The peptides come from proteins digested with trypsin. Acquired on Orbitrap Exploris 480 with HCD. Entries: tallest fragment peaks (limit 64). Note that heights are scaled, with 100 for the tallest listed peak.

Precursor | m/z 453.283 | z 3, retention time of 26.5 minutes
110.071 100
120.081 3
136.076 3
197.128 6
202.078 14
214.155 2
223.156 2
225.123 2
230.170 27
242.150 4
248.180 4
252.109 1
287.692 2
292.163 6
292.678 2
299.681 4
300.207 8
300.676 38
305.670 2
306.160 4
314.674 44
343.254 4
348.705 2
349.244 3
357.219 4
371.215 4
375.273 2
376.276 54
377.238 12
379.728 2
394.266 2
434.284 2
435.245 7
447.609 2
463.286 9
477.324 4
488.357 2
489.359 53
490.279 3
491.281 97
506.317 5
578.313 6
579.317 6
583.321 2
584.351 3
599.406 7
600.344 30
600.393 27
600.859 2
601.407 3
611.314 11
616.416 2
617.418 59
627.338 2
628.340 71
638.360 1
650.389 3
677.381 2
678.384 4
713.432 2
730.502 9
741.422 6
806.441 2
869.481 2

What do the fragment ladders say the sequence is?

With a charge of 3+, the precursor at m/z 453.283 amounts to 1356.827 Da as a neutral molecule.

Here is the y series, read from the C-terminus and starting from water plus a proton (19.018):
y1 376.276: +357.258 = K(+229.16)
y2 489.359: +113.083 = L/I
y3 617.418: +128.059 = Q
y4 730.502: +113.084 = L/I
Last y ion to MH+: 627.33 = a gap, not read here

b series (read from the N-terminus; start 1.007, a proton):
b1 377.238: +376.231 = F with the terminal +229.16
b2 491.281: +114.043 = N
b3 628.340: +137.059 = H
b4 741.422: +113.082 = L/I
b5 869.481: +128.059 = Q
How far from the last b ion to MH+ minus water? 470.34 = possibly K(+229.16) + L/I (order not shown)

Assigned peptide [TMT6plex]-FNHIQLK[TMT6plex], theoretical mass 1356.828 Da. Caveat: nothing in these steps tells L from I.

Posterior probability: 99%
What each peak is:
- y1, 376.28
- y2, 489.36
- y3, 617.42
- y4, 730.50
- y5(2+), 434.28
- b1, 377.24
- b2, 491.28
- b3, 628.34
- b3(2+), 314.67
- b4, 741.42
- b4(2+), 371.22
- b5, 869.48
- b5(2+), 435.25
- y3-18, 599.41
- y3-17, 600.39
- b3-17, 611.31
- b3-18(2+), 305.67
- b3-17(2+), 306.16
- a1, 349.24
- a2, 463.29
- a3, 600.34
- a4, 713.43
- precursor-17(3+), 447.61
- internal IQ-28, 214.16
- internal IQ, 242.15
- internal NH, 252.11
- imm H, 110.07
- imm F, 120.08
- whole tag, 230.17